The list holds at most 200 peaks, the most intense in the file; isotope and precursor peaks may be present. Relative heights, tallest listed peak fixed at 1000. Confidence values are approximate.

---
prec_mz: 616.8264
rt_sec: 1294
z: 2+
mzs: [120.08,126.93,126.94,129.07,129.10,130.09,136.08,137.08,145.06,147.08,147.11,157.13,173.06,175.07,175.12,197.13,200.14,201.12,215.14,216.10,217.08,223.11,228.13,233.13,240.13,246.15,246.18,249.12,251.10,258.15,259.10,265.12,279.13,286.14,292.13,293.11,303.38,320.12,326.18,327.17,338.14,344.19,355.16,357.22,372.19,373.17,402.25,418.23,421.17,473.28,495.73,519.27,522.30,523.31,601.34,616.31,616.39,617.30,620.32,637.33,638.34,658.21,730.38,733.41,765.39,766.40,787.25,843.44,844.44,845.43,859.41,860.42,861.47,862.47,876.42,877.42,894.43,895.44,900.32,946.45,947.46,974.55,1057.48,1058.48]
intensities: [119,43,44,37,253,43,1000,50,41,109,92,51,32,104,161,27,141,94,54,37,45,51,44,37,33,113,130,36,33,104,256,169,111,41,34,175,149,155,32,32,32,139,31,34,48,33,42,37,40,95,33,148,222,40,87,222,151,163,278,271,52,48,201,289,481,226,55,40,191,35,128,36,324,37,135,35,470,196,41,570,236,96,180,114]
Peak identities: 861.47 y8 | 733.41 y7 | 620.32 y6 | 259.10 b3 | 129.10 y1-H2O | 844.44 y8-NH3 | 519.27 y5 | 344.19 a4 | 246.18 y2 | 974.55 y9 | 147.11 y1 | 372.19 b4 | 130.09 y1-NH3 | 145.06 b2 | 418.23 y4 | 862.47 y8 isotope | 373.17 int TGDV | 355.16 b4-NH3
Candidate: GSNIQLTTGDVK 99%
PTMs: none | Mass error: -2.1 ppm | Intensity explained: 23% | Backbone bonds with an ion: 9 of 11 | Protein: Ataxin-1 (Atxn1, A0A2B4RHG8) | Residues: 225-236 | Species: Stylophora pistillata

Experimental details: Origin (species): Stylophora pistillata. Experimental condition: material: whole body tissue; treatment: seawater pCO2 ~940 ppm; time: 62 days; medium: seawater at 28 C; method: Q Exactive HF, label-free. enzyme=trypsin. Spectra were acquired by HCD fragmentation.